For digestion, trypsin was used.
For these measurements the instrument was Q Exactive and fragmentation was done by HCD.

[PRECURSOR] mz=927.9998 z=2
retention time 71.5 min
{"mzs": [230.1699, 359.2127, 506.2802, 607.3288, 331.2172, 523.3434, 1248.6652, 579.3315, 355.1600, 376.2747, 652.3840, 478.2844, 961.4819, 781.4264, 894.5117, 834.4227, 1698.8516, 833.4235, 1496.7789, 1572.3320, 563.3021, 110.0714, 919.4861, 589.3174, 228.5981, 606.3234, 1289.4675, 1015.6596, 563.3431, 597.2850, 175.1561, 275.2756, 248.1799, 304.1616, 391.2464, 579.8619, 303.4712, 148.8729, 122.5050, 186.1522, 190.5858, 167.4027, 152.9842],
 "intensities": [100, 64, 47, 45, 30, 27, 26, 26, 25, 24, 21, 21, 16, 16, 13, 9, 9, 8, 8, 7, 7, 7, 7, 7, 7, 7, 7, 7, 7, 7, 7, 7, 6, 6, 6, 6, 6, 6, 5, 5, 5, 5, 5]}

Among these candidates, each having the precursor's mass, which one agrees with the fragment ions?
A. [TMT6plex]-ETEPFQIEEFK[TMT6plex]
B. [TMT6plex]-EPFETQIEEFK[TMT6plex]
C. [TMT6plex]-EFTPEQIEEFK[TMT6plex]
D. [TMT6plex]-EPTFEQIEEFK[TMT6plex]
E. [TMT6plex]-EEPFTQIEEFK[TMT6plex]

Candidate C.

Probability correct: 99%
Fragment ions: 230.1699: intact tag; 359.2127: b1; 506.2802: b2; 607.3288: b3; 331.2172: a1; 523.3434: y2; 1248.6652: y8; 579.3315: a3; 355.1600: int PEQ; 376.2747: y1; 652.3840: y3; 478.2844: a2; 961.4819: b6; 781.4264: y4; 894.5117: y5; 833.4235: b5; 1496.7789: y10; 919.4861: parent-NH3 2+; 589.3174: b3-H2O; 597.2850: int PEQIE